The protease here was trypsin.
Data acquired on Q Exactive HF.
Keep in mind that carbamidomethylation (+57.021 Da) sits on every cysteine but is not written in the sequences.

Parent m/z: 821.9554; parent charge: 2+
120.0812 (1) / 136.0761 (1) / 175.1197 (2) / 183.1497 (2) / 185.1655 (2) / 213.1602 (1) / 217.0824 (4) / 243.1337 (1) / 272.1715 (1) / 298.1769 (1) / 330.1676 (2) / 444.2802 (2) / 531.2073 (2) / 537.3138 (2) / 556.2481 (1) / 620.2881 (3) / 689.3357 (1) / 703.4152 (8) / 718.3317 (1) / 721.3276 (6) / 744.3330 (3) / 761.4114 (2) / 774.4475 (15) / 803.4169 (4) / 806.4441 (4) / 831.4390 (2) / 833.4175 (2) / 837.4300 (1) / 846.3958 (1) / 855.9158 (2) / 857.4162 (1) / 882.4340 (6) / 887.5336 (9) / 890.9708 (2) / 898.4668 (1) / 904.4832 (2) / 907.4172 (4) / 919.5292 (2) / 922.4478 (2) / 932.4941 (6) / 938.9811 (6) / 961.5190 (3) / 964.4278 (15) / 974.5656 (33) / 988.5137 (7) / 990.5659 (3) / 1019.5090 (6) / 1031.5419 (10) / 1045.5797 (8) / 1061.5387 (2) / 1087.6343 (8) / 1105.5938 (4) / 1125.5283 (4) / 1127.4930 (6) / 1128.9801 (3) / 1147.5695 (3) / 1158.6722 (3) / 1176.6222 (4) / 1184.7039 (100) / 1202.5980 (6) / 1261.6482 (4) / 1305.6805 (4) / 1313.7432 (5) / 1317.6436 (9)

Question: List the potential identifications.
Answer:
  SELEPISLASTNLLR | 99%

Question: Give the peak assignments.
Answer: 1184.7039 [y11], 974.5656 [y9], 774.4475 [y7], 887.5336 [y8], 703.4152 [y6], 1313.7432 [y12], 217.0824 [b2], 330.1676 [b3], 175.1197 [y1], 298.1769 [int PIS], 243.1337 [int EL]